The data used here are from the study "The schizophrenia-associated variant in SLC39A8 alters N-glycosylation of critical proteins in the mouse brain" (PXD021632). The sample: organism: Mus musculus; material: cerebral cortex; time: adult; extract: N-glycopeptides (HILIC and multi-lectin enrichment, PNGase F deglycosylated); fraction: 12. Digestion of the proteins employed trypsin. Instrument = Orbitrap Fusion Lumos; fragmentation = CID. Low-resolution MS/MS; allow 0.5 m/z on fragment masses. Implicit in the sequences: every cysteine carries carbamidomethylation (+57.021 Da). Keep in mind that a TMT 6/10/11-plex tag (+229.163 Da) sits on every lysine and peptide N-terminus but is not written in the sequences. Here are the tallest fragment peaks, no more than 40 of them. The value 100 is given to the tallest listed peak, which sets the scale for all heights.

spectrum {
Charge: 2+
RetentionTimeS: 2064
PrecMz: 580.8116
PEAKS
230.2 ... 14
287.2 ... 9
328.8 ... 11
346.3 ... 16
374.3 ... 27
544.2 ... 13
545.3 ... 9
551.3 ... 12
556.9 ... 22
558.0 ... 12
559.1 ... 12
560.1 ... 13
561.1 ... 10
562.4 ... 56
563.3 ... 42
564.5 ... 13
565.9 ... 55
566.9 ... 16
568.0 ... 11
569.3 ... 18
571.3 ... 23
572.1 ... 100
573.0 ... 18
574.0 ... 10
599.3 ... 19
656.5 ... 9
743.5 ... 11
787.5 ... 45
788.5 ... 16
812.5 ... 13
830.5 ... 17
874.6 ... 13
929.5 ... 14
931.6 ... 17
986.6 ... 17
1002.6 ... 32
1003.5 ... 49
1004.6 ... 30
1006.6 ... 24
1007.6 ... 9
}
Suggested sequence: GSPQGSSVGR
Assignment confidence: 99%
Formula: C44[13C]4H82N15[15N]O17
Calculated mass: 1159.6148 Da
Mass error: -5.3 ppm
Backbone bonds with an ion: 8 of 9
Measured neutral mass: 1159.609 Da
Order not fixed by the main ion series: P3-Q4
Fragment matches:
287.2 b1+
346.3 a2+
374.3 b2+
562.4 y6+
572.1 prec-H2O++
599.3 b4+
656.5 b5+
743.5 b6+
787.5 y8+
788.5 y8+ 13C
812.5 b7-H2O+
830.5 b7+
874.6 y9+
929.5 b8+
986.6 b9+